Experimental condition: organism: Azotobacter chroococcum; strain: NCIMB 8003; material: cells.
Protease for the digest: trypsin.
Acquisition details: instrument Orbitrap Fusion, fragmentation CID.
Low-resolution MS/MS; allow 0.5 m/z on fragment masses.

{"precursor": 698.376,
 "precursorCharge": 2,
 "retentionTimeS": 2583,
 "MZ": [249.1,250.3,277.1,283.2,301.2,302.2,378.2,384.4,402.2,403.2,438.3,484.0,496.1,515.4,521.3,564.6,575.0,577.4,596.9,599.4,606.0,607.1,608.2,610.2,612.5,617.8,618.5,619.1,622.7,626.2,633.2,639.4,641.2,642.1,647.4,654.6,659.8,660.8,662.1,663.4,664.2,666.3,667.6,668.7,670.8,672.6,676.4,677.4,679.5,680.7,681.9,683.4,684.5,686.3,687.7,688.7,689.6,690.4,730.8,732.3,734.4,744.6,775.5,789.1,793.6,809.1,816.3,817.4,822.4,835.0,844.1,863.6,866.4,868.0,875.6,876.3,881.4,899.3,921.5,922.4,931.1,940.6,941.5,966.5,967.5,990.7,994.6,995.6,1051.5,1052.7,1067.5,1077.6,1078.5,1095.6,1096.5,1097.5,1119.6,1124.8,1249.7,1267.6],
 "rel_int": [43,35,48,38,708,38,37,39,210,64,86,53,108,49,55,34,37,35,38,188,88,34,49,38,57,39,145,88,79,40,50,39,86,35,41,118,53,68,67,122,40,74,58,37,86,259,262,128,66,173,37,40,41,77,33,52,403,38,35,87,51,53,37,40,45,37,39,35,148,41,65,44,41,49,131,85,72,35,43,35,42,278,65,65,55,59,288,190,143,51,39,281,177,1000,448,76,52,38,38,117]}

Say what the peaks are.
249.1,a_2
277.1,b_2
301.2,y_3
378.2,a_3
402.2,y_4
403.2,y_4 13C
438.3,y_8^2+
496.1,y_9^2+
515.4,y_5
521.3,b_4
677.4,b_5
689.6,prec-H2O^2+
734.4,b_6
875.6,y_8
881.4,b_7
994.6,b_8
995.6,b_8 13C
1077.6,b_9-H2O
1078.5,b_9-H2O 13C
1095.6,b_9
1096.5,b_9 13C
1119.6,y_10
1249.7,b_11

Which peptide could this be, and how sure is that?
YLEDRGFITPGK (prob. 99%)

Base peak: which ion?
At m/z 1095.6 the ion is b_9, which denotes the first 9 residues (YLEDRGFIT), charge 1+.

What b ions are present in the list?
b2, b4, b5, b6, b7, b8, b9 and b11.

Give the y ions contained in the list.
y3, y4, y5, y8, y9 and y10.

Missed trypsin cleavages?
The sequence shows 1: after R5.